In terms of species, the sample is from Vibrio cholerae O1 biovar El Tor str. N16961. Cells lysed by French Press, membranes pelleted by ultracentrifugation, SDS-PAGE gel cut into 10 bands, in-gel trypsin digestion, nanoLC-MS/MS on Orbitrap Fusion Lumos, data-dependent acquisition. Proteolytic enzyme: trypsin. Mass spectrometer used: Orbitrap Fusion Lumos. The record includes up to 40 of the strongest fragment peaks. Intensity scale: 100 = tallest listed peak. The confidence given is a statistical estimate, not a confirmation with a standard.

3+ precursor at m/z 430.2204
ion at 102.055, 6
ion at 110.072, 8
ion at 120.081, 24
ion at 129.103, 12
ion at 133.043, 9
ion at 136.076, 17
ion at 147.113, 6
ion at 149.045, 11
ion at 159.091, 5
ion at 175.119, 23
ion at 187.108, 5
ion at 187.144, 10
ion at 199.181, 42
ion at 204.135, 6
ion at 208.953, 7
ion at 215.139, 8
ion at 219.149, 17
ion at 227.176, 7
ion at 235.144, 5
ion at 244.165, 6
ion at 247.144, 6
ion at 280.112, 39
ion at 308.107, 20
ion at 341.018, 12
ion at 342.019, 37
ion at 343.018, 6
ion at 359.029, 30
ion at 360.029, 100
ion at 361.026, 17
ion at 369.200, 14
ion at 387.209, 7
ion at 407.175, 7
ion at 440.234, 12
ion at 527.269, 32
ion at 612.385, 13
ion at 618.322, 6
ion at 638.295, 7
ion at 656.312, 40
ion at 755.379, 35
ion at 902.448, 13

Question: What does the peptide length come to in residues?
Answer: The peptide has 11 residues.

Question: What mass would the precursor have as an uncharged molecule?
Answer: By the relation M = (m/z − 1.00728) × 3, M is 1287.639 Da.

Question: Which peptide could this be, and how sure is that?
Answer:
1. LIC[+57.0215]FVESAGHR, high, 99%

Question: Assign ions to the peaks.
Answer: y1 175.119, y3 369.200, y4 440.234, y5 527.269, y6 656.312, y7 755.379, y8 902.448, b2 227.176, b3 387.209, y6-H2O 638.295, a2 199.181, internal-C[+57.0215]FV 407.175, Imm-E 102.055, Imm-H 110.072, Imm-F 120.081, Imm-C(cam) 133.043

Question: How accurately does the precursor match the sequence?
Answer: Against the calculated m/z of 430.2204, the error is 0.0 ppm.

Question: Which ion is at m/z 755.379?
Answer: m/z 755.379 = y7; the last 7 residues (VESAGHR), charge 1+.

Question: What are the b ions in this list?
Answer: b2 and b3.

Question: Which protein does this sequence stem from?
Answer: Chemotaxis protein CheA (VC_A1095, Q9KKK9), residues 643 to 653.